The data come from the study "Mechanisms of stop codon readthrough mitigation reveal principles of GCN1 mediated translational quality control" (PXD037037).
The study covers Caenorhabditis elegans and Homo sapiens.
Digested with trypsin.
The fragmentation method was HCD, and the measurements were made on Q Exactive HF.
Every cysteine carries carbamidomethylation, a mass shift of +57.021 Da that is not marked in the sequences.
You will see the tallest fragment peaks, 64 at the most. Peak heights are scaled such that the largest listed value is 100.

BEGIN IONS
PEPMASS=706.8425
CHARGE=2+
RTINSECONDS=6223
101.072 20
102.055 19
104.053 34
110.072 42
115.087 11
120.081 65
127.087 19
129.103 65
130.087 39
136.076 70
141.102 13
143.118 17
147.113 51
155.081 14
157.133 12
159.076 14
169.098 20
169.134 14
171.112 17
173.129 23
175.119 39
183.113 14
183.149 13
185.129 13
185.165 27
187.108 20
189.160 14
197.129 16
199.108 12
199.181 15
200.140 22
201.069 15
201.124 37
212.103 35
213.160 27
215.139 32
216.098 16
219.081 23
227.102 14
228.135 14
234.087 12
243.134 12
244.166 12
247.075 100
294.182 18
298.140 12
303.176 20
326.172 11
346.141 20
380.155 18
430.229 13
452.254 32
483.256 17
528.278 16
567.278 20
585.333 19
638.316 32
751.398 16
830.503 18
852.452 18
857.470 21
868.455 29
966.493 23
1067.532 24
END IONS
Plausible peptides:
#1 MDVTNTLADGTFK (almost certain, 99%)
Modifications: none
Elemental formula: C60H97N15O22S
Monoisotopic mass: 1411.6653 Da
Precursor mass error: +3.6 ppm
Explained intensity: 39%
Bonds covered: 10 of 12
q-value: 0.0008
Species: Caenorhabditis elegans
Observed mass: 1411.670 Da
Marked peaks: 147.113 -> y1, 294.182 -> y2, 452.254 -> y4, 567.278 -> y5, 638.316 -> y6, 751.398 -> y7, 852.452 -> y8, 966.493 -> y9, 1067.532 -> y10, 247.075 -> b2, 346.141 -> b3, 129.103 -> y1-H2O, 130.087 -> y1-NH3, 219.081 -> a2, 430.229 -> internal TNTL, 104.053 -> imm M, 120.081 -> imm F